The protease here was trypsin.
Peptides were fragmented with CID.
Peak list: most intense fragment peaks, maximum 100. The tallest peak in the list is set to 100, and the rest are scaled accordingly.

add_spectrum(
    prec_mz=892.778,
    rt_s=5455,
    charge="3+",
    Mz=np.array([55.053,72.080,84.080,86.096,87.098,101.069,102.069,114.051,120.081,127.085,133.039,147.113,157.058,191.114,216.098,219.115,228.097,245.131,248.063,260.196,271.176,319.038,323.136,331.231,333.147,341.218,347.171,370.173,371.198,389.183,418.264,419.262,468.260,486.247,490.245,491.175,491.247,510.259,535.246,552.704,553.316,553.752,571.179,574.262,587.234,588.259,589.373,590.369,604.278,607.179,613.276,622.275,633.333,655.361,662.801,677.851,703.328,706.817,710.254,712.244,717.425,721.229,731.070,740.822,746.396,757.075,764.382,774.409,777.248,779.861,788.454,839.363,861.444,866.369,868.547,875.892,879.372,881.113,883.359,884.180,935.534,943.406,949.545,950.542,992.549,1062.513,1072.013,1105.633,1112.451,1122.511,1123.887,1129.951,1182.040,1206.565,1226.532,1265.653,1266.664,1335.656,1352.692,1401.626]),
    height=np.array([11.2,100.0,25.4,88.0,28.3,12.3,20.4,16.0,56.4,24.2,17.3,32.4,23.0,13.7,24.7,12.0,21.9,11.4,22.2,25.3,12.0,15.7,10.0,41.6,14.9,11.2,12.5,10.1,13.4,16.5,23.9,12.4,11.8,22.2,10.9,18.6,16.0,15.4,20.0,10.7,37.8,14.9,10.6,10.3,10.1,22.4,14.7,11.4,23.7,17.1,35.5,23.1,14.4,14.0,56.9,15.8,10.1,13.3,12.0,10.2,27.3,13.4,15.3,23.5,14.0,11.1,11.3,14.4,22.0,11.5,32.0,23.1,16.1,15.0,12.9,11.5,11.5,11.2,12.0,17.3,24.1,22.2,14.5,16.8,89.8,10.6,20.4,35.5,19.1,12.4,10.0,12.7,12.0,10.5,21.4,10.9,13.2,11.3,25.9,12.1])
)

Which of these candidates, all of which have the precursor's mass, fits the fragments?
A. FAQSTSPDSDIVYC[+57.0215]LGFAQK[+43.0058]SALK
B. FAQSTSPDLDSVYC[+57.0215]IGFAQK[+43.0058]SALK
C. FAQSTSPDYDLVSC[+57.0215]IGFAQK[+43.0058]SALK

Choose C, FAQSTSPDYDLVSC[+57.0215]IGFAQK[+43.0058]SALK.

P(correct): 0.90
Ions assigned: y1 +K at 147.113, y2 +L at 260.196, y3 +A at 331.231, y4 +S at 418.264, y5 +K[+43.0058] at 589.373, y6 +Q at 717.425, y7 +A at 788.454, y8 +F at 935.534, y8(2+) at 468.260, y9 +G at 992.549, y10 +I at 1105.633, y10(2+) at 553.316, y11 +C[+57.0215] at 1265.653, y11(2+) at 633.333, y12 +S at 1352.692, b2 +FA at 219.115, b3 +Q at 347.171, b5 +ST at 535.246, b6 +S at 622.275, b10 at 1112.451, y12-NH3 at 1335.656, y14-NH3(2+) at 774.409, y19-H2O(2+) at 1062.513, b6-H2O at 604.278, internal QS at 216.098, internal PDYD at 491.175, internal YDLV at 491.247, internal PDYDLV at 703.328, imm(V) at 72.080, imm(K-NH3) at 84.080, imm(L/I) at 86.096, imm(F) at 120.081, y11 isotope at 1266.664